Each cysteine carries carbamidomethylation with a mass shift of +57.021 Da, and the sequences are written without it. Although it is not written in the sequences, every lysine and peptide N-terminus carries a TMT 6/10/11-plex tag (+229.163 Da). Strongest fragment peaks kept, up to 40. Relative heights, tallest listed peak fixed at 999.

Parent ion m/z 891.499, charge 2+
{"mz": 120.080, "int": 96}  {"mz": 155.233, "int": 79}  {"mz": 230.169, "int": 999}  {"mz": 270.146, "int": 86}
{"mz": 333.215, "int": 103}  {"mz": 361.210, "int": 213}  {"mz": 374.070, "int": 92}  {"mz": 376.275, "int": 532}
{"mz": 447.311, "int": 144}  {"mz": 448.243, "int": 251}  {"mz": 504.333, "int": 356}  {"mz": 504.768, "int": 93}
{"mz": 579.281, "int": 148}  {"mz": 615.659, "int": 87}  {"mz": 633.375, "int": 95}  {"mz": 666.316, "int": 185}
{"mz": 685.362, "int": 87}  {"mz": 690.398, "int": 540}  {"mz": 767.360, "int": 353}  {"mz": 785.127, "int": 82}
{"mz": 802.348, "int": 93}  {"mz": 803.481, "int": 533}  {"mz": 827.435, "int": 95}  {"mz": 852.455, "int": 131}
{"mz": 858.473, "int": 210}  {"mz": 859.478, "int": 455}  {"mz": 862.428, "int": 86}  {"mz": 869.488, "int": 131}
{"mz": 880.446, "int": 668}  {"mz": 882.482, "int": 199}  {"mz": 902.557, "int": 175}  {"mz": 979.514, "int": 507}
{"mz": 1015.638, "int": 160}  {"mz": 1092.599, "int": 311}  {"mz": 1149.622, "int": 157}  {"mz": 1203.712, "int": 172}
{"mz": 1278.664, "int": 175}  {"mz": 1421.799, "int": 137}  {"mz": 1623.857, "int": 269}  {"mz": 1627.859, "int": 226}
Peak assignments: 230.169 -> intact tag; 333.215 -> a1; 361.210 -> b1; 376.275 -> y1; 447.311 -> y2; 448.243 -> b2; 504.333 -> y3; 579.281 -> b3; 633.375 -> y4; 666.316 -> b4; 690.398 -> y5; 767.360 -> b5; 803.481 -> y6; 852.455 -> a6; 862.428 -> b6-H2O; 880.446 -> b6; 902.557 -> y7; 979.514 -> b7; 1015.638 -> y8; 1092.599 -> b8; 1149.622 -> b9; 1203.712 -> y10; 1278.664 -> b10; 1421.799 -> y12
Proposed peptide: MSMSTLVLGEGAK
Reliability: high
Modifications: only the fixed ones
Intensity explained: 75%
Bonds covered: 12 of 12
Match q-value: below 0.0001
From protein: Protein AMBP (AMBP, E1CJT2)
Location: 63-75
Protein's organism: Felis catus

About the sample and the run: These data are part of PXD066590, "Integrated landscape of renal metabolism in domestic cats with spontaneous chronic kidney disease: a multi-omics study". Taxon: Felis catus. Sample details: material: kidney cortex. The proteins underwent trypsin digestion. Measurements were performed with Orbitrap Fusion Lumos as the instrument.